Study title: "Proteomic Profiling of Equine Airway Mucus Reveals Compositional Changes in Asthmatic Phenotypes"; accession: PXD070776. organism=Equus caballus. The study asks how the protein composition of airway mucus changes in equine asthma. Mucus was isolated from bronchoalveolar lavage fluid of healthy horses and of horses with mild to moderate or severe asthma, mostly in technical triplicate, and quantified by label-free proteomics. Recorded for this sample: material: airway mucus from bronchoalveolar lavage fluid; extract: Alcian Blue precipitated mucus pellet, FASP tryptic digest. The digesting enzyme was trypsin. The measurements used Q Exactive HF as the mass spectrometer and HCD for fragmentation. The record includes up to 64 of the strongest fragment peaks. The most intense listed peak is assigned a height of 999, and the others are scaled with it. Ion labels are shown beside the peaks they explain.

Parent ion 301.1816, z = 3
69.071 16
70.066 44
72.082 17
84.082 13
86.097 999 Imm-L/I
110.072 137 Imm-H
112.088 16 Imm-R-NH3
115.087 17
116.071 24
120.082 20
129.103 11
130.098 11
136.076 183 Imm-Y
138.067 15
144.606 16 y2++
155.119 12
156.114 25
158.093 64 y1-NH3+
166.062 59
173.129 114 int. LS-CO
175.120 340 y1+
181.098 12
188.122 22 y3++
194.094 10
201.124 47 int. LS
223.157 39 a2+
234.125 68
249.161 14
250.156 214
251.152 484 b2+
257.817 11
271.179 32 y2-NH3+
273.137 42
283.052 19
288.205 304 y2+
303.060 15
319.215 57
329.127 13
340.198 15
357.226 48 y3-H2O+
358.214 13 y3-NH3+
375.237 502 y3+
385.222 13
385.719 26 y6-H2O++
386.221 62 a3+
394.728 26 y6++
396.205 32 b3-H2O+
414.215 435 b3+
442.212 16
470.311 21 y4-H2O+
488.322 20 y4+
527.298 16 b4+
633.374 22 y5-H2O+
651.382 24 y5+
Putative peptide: LHYLSLR (prob. 99%)
Matched intensity: 83% | Neutral mass: 900.523 Da